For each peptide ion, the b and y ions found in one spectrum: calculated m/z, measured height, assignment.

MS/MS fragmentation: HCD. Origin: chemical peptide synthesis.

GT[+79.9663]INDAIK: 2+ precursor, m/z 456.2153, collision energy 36
<peaks>
147.113;1000 [y1+]
239.043;20 [b2+]
260.197;280 [y2+]
331.234;260 [y3+]
337.198;40 [y6++]
352.127;10 [b3+]
446.261;180 [y4+]
560.304;800 [y5+]
673.388;280 [y6+]
</peaks>

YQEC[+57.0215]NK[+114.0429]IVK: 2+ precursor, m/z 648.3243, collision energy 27
<peaks>
147.113;160 [y1+]
246.181;130 [y2+]
292.129;450 [b2+]
359.265;50 [y3+]
421.172;90 [b3+]
502.763;30 [y7++]
525.737;10 [b7++]
566.793;140 [y8++]
581.202;20 [b4+]
601.403;40 [y4+]
715.446;80 [y5+]
875.477;260 [y6+]
937.383;40 [b6+]
1004.519;1000 [y7+]
1050.467;90 [b7+]
1132.578;40 [y8+]
1149.536;90 [b8+]
</peaks>

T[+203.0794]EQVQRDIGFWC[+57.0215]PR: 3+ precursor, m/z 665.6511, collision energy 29
<peaks>
272.172;120 [y2+]
432.202;130 [y3+]
603.795;60 [y9++]
618.282;240 [y4+]
667.825;230 [y10++]
717.359;310 [y11++]
765.350;60 [y5+]
781.388;1000 [y12++]
782.376;380 [b11++]
822.372;380 [y6+]
845.910;100 [y13++]
935.456;250 [y7+]
1050.483;50 [y8+]
</peaks>

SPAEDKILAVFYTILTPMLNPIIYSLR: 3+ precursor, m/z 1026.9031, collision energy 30
<peaks>
175.119;40 [y1+]
185.092;30 [b2+]
256.129;30 [b3+]
288.203;20 [y2+]
375.235;70 [y3+]
385.172;50 [b4+]
431.263;20 [y7++]
463.253;20 [b9++]
500.199;40 [b5+]
512.787;60 [b10++]
538.298;110 [y4+]
586.322;130 [b11++]
628.294;50 [b6+]
651.382;50 [y5+]
658.873;150 [y11++]
667.853;80 [b12++]
718.377;130 [b13++]
741.378;90 [b7+]
764.466;20 [y6+]
774.919;20 [b14++]
854.462;90 [b8+]
861.519;260 [y7+]
881.985;40 [b16++]
925.499;110 [b9+]
975.562;220 [y8+]
1024.567;290 [b10+]
1028.071;140 [y17++]
1088.646;100 [y9+]
1171.636;100 [b11+]
1219.687;50 [y10+]
1316.740;1000 [y11+]
1334.699;40 [b12+]
1417.787;300 [y12+]
1435.747;40 [b13+]
1530.871;130 [y13+]
1548.831;20 [b14+]
</peaks>

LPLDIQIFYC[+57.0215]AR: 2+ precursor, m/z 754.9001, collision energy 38
<peaks>
175.119;240 [y1+]
211.144;740 [b2+]
246.156;110 [y2+]
324.228;60 [b3+]
406.187;150 [y3+]
439.255;700 [b4+]
552.339;50 [b5+]
569.250;300 [y4+]
680.398;80 [b6+]
698.358;30 [y11++]
716.318;790 [y5+]
829.403;740 [y6+]
957.461;1000 [y7+]
1070.545;650 [y8+]
1185.572;820 [y9+]
1298.656;460 [y10+]
1395.709;100 [y11+]
</peaks>

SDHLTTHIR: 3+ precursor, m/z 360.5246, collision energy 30
<peaks>
175.119;1000 [y1+]
203.066;100 [b2+]
213.135;600 [y3++]
263.658;230 [y4++]
288.203;970 [y2+]
314.182;170 [y5++]
340.125;330 [b3+]
370.724;120 [y6++]
425.262;590 [y3+]
439.254;220 [y7++]
453.209;50 [b4+]
496.767;140 [y8++]
526.310;380 [y4+]
554.257;80 [b5+]
627.357;620 [y5+]
740.441;380 [y6+]
</peaks>

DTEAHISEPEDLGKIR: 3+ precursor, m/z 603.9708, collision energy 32
<peaks>
175.119;130 [y1+]
217.082;180 [b2+]
237.163;70 [y4++]
288.203;110 [y2+]
293.705;250 [y5++]
346.124;80 [b3+]
351.219;150 [y6++]
415.740;30 [y7++]
416.298;100 [y3+]
417.162;30 [b4+]
442.193;30 [b8++]
464.267;990 [y8++]
473.319;1000 [y4+]
490.720;50 [b9++]
528.788;20 [y9++]
554.221;360 [b5+]
555.241;80 [b10++]
572.304;130 [y10++]
586.404;490 [y5+]
628.846;140 [y11++]
667.305;350 [b6+]
697.375;280 [y12++]
701.430;710 [y6+]
732.894;110 [y13++]
754.337;160 [b7+]
797.415;80 [y14++]
830.473;290 [y7+]
883.379;530 [b8+]
927.526;440 [y8+]
1056.568;50 [y9+]
1109.475;50 [b10+]
1143.600;210 [y10+]
1224.501;150 [b11+]
1256.684;60 [y11+]
</peaks>

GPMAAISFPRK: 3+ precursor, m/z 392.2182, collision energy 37
<peaks>
147.113;50 [y1+]
155.081;350 [b2+]
200.637;50 [y3++]
274.171;20 [y4++]
286.122;40 [b3+]
303.214;40 [y2+]
317.687;20 [y5++]
357.159;60 [b4+]
374.229;30 [y6++]
400.267;670 [y3+]
409.748;20 [y7++]
428.196;60 [b5+]
547.335;240 [y4+]
634.367;1000 [y5+]
747.451;210 [y6+]
818.488;200 [y7+]
889.525;130 [y8+]
</peaks>

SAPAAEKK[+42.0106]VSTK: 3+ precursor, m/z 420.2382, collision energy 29
<peaks>
147.113;250 [y1+]
159.076;281 [b2+]
248.160;78 [y2+]
335.193;156 [y3+]
366.734;31 [y6++]
431.256;62 [y7++]
434.261;125 [y4+]
466.774;391 [y8++]
502.293;609 [y9++]
550.819;1000 [y10++]
586.338;62 [y11++]
604.366;141 [y5+]
732.461;125 [y6+]
861.504;62 [y7+]
932.541;141 [y8+]
1003.578;109 [y9+]
</peaks>

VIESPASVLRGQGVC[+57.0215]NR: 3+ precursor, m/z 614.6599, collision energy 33
<peaks>
175.119;30 [y1+]
213.160;150 [b2+]
342.202;30 [b3+]
530.277;30 [y9++]
579.812;20 [y10++]
605.282;10 [y5+]
623.328;60 [y11++]
658.846;50 [y12++]
707.373;440 [y13++]
750.889;400 [y14++]
790.362;20 [y7+]
815.410;1000 [y15++]
871.952;90 [y16++]
</peaks>

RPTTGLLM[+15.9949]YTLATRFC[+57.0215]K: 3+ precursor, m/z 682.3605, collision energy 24
<peaks>
147.113;310 [y1+]
307.143;119 [y2+]
370.227;95 [b7++]
443.744;500 [b8++]
448.245;238 [y7++]
454.212;95 [y3+]
498.768;262 [y8++]
525.276;214 [b9++]
575.800;548 [b10++]
580.300;190 [y9++]
610.313;167 [y4+]
626.362;214 [b6+]
632.342;119 [b11++]
653.818;476 [y10++]
667.860;238 [b12++]
711.361;476 [y5+]
739.446;500 [b7+]
782.398;1000 [y6+]
796.435;310 [b14++]
869.969;238 [b15++]
886.482;500 [b8+]
895.482;643 [y7+]
896.460;190 [y15++]
944.987;238 [y16++]
949.984;286 [b16++]
996.530;405 [y8+]
1049.545;119 [b9+]
1150.593;95 [b10+]
1159.593;310 [y9+]
</peaks>

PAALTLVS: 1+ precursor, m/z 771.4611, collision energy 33
<peaks>
169.097;220 [b2+]
205.118;30 [y2+]
240.134;1000 [b3+]
353.218;470 [b4+]
454.266;510 [b5+]
567.350;360 [b6+]
666.419;100 [b7+]
</peaks>